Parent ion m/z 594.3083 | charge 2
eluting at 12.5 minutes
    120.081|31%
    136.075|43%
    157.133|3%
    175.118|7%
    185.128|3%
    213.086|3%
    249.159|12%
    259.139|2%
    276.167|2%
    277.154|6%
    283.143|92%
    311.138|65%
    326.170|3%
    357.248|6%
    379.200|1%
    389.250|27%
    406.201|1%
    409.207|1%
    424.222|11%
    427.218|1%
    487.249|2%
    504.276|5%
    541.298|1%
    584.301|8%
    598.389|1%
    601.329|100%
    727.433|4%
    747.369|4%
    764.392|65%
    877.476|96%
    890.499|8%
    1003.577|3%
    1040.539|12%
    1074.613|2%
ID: FYLYPDITR
Estimated probability: 99%
Modified residues: none; Theoretical neutral mass: 1186.6023 Da; Error: -0.2 ppm; Intensity explained: 94%; Cleavages seen: 8 of 8; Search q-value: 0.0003; Precursor neutral mass: 1186.602 Da; Stretches of unproven order: none
Peak identities:
120.081 → imm(F)
136.075 → imm(Y)
175.118 → y(1)
213.086 → internal PD
249.159 → internal YL-CO
259.139 → y(2)-NH3
276.167 → y(2)
277.154 → internal YL
283.143 → a(2)
311.138 → b(2)
326.170 → internal PDI
389.250 → y(3)
424.222 → b(3)
427.218 → internal PDIT
487.249 → y(4)-NH3
504.276 → y(4)
584.301 → y(5)-NH3
601.329 → y(5)
747.369 → y(6)-NH3
764.392 → y(6)
877.476 → y(7)
1040.539 → y(8)

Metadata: Enzyme: trypsin. MS used: Orbitrap Fusion Lumos.